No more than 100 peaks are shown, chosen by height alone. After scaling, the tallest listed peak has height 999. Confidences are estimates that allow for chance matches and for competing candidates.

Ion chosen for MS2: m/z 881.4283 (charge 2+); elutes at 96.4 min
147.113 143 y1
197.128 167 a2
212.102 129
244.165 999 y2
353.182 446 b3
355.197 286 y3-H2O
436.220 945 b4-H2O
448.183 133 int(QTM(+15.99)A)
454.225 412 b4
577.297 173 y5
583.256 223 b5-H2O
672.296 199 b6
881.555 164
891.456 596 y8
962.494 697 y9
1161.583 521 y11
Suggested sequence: (-17.03)-QIQTM(+15.99)AQASLNGFEPK
Match confidence: very high
Mods: cyclisation to pyroglutamate on the N-terminus and oxidation on M5; Residues the ladder does not order: Q1-Q3, S9-N11, G12-E14

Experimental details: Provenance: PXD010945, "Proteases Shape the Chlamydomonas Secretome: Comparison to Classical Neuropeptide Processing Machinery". This sample is of Chlamydomonas reinhardtii origin. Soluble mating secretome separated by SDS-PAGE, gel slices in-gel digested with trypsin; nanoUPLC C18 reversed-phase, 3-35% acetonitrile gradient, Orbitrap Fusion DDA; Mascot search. Sample details: material: soluble secretome of mating gametes; extract: SDS-PAGE gel slice, tryptic digest. Digested with trypsin. Spectrometer: Orbitrap Fusion.